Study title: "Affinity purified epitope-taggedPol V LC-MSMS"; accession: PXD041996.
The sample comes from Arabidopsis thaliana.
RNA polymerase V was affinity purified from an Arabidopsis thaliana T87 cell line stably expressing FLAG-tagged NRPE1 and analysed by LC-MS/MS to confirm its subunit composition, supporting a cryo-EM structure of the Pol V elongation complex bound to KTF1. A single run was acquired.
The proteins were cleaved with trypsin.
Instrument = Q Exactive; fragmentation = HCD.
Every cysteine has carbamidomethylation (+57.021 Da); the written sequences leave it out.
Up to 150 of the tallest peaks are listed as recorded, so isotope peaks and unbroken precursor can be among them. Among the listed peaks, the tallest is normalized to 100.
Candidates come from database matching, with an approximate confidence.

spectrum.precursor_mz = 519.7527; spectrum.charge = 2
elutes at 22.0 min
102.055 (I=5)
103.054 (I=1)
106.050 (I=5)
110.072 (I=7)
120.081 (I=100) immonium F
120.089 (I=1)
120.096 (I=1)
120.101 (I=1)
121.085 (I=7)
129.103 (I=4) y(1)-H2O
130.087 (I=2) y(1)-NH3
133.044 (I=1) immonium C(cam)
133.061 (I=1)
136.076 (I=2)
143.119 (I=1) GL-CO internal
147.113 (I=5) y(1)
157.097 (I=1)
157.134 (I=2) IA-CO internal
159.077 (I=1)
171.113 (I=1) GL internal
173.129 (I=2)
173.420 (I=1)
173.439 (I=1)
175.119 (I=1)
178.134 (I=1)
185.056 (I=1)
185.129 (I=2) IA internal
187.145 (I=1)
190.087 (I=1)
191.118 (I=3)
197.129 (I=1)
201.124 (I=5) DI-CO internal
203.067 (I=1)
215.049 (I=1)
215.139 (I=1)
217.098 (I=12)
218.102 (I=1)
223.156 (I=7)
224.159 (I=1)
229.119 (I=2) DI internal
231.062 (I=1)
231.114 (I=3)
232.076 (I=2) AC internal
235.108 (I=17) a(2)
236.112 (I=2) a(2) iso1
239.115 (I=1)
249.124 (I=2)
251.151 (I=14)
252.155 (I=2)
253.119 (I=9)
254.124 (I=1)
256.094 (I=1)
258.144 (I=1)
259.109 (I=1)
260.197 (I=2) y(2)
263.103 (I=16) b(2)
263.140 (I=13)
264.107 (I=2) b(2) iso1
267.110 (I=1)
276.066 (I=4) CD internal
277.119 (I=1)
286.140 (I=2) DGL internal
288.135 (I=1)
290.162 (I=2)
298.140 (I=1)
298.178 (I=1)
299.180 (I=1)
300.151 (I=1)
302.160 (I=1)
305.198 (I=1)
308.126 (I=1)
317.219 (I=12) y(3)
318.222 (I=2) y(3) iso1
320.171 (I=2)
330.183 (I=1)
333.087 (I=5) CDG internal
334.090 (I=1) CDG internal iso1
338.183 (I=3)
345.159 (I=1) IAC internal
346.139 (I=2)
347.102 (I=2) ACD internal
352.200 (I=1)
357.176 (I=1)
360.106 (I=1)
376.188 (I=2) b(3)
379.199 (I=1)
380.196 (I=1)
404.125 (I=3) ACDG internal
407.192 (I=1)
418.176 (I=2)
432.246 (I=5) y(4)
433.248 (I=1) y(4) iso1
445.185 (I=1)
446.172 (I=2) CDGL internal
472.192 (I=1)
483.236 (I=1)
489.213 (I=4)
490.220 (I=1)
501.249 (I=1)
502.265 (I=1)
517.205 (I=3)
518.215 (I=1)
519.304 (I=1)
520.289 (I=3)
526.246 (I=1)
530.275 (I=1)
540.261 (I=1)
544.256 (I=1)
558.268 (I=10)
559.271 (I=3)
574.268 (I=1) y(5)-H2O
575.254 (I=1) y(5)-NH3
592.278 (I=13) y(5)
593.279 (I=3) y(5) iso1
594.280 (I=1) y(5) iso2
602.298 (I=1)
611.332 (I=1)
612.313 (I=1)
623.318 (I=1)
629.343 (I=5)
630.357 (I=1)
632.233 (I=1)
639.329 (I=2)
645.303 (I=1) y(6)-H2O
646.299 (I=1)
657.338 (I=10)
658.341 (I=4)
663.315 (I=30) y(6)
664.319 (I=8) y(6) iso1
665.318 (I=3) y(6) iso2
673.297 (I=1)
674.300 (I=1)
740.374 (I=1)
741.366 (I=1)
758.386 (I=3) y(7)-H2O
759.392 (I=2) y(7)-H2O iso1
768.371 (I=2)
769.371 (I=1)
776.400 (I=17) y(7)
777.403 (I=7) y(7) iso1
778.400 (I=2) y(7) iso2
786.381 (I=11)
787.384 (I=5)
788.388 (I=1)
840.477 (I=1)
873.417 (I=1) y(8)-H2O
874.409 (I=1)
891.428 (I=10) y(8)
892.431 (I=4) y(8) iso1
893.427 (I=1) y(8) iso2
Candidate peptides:
  FDIACDGLK	0.99
Modifications: only the fixed ones
Molecular formula: C45H71N11O15S
Share of listed intensity explained: 58%
Backbone bonds with an ion: 8 of 8
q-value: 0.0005
Protein: Replication factor C subunit 2 (RFC2, Q9CAM7)
Location: 254-262
Neutral mass: 1037.491 Da
Order taken from the database: none